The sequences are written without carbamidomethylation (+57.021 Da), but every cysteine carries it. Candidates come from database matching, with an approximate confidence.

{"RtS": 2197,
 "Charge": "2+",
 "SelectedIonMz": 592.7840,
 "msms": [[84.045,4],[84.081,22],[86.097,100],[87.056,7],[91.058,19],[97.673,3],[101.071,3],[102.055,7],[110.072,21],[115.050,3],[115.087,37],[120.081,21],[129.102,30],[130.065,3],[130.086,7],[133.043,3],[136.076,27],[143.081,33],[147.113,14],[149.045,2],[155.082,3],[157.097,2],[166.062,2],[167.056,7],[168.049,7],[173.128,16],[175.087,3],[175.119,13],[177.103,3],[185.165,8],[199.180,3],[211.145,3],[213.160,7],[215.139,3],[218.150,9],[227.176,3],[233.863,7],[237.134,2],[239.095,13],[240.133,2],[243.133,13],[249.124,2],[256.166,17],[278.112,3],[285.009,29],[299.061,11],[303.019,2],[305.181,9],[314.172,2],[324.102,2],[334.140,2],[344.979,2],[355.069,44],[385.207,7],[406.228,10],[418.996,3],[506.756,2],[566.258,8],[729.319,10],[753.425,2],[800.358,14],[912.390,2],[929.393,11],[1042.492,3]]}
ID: [Carbamyl]-VIEAYCTSAK
ID confidence: 99%
Mods: carbamylation on the N-terminus; Chemical formula: C50H81N13O18S; Precursor mass error: -0.7 ppm; Matched intensity: 58%; Bonds covered: 9 of 9; Source protein: Rho guanine nucleotide exchange factor 7 (ARHGEF7, Q14155); Location: 716-725; Taxon: Homo sapiens; Order taken from the database: none
Ion assignments: 147.113 -> y1, 218.150 -> y2, 305.181 -> y3, 406.228 -> y4, 566.258 -> y5, 729.319 -> y6, 800.358 -> y7, 929.393 -> y8, 1042.492 -> y9, 143.081 -> b1, 256.166 -> b2, 385.207 -> b3, 129.102 -> y1-H2O, 130.086 -> y1-NH3, 115.087 -> a1, 215.139 -> int(IE-CO), 243.133 -> int(IE), 314.172 -> int(IEA), 324.102 -> int(YC), 84.045 -> immonium E-H2O, 84.081 -> immonium K-NH3, 86.097 -> immonium L/I, 102.055 -> immonium E, 133.043 -> immonium C(cam), 136.076 -> immonium Y

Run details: The sample was prepared from Homo sapiens. Sample details: material: lung tissue; clinical group: adjacent non-tumor lung; method: label-free LC-MS/MS, Q Exactive, basic reversed-phase fractionation; fraction: bRPLC fraction 10. Digestion protease: trypsin. MS2 fragmentation method: HCD.